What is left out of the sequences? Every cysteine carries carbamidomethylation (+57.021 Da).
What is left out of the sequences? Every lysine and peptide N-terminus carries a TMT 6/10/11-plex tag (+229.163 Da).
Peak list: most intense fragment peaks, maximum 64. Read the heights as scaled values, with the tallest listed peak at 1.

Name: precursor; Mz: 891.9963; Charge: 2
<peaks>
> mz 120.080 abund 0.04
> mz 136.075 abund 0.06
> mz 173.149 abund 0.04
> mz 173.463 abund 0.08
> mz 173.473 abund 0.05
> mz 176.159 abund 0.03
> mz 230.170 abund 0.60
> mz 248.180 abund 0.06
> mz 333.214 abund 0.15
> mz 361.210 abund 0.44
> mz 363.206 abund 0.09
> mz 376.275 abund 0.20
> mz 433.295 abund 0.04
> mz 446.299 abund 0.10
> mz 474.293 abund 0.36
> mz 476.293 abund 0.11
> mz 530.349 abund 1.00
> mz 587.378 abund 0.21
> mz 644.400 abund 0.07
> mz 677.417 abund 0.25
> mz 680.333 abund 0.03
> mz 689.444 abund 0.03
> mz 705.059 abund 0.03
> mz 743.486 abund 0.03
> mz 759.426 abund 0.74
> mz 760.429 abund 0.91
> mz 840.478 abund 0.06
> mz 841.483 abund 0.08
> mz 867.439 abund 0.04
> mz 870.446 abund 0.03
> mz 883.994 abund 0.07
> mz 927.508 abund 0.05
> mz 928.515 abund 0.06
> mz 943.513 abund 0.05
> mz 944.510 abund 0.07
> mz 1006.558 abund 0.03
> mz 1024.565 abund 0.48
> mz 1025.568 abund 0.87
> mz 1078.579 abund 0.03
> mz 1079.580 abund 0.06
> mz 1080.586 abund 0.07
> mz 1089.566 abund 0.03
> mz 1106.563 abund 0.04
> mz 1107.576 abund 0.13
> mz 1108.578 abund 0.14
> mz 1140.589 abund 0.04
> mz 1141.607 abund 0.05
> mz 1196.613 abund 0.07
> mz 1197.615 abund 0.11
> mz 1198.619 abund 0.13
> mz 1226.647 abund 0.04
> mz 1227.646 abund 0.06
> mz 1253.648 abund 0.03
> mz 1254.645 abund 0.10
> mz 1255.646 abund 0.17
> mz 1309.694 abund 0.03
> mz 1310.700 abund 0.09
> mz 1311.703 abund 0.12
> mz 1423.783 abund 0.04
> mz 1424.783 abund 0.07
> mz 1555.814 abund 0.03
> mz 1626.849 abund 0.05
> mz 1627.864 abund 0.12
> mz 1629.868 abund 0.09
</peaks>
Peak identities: y1 376.275; y2 433.295; y3 530.349; y4 677.417; y5 840.478; y6 927.508; y7 1024.565; y9 1196.613; y10 1309.694; b1 361.210; b2 474.293; b3 587.378; b4 644.400; b5 759.426; b7 943.513; b8 1106.563; b9 1253.648; y7-H2O 1006.558; a1 333.214; a2 446.299; a8 1078.579; immonium F 120.080; immonium Y 136.075; whole tag 230.170; y6 iso1 928.515
Rank 1: MILGDPSYFPGK
Match probability: 0.99
Calculated monoisotopic mass: 1781.9792 Da | Precursor mass error: -0.6 ppm | From protein: Rab GDP dissociation inhibitor (CTHT_0029670, G0S8F2) | Protein positions: 299-310 | Species: Chaetomium thermophilum

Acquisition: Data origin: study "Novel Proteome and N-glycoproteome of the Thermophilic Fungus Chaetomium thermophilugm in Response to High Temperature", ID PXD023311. Species of origin: Thermochaetoides thermophila. The sample: strain: CGMCC 3.17990; material: mycelium; medium: CCM medium; time: 3 days growth; temperature: 30, 50 and 55 °C mixed in one TMT set; fraction: 1. Proteins were digested with trypsin. Data were collected with HCD fragmentation on Q Exactive Plus.